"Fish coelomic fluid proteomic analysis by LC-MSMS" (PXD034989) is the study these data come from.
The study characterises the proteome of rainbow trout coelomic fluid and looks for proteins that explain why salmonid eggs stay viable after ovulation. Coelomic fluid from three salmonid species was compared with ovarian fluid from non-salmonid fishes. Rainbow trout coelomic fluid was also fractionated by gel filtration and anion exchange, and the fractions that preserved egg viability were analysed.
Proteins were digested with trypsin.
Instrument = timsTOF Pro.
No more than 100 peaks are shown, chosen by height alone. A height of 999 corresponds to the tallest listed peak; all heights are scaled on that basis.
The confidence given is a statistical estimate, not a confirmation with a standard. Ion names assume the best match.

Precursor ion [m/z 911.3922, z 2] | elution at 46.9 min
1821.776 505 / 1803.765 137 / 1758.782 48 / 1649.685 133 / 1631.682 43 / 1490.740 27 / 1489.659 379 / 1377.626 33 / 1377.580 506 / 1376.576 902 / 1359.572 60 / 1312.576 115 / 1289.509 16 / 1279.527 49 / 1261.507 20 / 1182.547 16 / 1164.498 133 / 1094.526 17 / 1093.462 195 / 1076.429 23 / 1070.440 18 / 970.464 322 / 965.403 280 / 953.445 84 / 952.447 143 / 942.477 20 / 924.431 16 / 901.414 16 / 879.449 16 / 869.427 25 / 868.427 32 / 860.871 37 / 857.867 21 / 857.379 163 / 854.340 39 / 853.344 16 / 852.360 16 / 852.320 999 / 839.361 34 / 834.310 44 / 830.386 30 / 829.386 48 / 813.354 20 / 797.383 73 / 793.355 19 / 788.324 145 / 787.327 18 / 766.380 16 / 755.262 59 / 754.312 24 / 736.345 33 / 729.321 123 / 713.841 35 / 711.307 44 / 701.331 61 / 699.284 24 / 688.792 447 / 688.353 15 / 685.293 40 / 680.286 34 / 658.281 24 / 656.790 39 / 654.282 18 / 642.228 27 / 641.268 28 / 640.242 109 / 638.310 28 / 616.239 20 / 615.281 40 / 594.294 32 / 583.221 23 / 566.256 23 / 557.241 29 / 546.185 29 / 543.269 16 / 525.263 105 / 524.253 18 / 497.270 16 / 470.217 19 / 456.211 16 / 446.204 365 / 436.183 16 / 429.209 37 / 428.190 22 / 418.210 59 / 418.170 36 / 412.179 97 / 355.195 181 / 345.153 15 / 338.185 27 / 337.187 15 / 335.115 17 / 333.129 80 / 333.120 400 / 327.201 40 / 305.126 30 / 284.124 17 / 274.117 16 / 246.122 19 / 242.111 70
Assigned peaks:
ion	m/z
y7	852.32
y12	1376.58
y12 M+1	1377.58
parent	1821.78
y12++	688.79
b3	333.12
y13	1489.66
b4	446.20
b9	970.46
y8	965.40
y9	1093.46
b8	857.38
y7-CH4SO	788.32
b9-H2O	952.45
y14	1649.69
y10	1164.50
b7	729.32
y12-CH4SO	1312.58
y5	640.24
int. PDAQL	525.26
int. PDAQ	412.18
b9-H2O M+1	953.45
a7	701.33
a4	418.21
y6	755.26
y11	1279.53
a8	829.39
b7-H2O	711.31
y7-H2O	834.31
y14-H2O	1631.68
y12-CH4SO++	656.79
y15++	860.87
y3-H2O	418.17
b8-H2O	839.36
y12-NH3++	680.29
a3	305.13
a8 M+1	830.39
int. PDGM(ox)E	546.19
b6	658.28
y9-NH3	1076.43
y4	583.22
b4-H2O	428.19
y11-H2O	1261.51
int. PDA	284.12
y15-NH3++	852.36
b11	1182.55
y3	436.18
Peptide call: TAC(cam)LPDAQLPDGM(ox)EC(cam)K [99%]
Elemental formula: C73H120N20O28S3 | Calculated mass: 1820.7743 Da | Precursor error: -2.4 ppm | Cleavages seen: 13 of 15 | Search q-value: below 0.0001 | Source protein: trypsin (habp2, A0A8D0D7H9) | Neutral mass: 1820.770 Da